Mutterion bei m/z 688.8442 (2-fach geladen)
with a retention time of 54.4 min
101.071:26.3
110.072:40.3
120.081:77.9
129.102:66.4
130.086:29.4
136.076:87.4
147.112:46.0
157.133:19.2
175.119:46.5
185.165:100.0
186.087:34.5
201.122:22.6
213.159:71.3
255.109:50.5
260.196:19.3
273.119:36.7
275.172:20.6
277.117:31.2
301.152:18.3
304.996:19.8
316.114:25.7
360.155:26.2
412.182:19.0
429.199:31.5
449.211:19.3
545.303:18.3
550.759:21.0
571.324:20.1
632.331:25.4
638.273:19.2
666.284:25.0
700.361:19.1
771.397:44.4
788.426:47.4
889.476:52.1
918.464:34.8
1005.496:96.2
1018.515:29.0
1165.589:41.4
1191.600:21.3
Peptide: no reliable match

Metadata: Enzyme: trypsin. Instrument used: Q Exactive HF-X. Fragmentation used: HCD.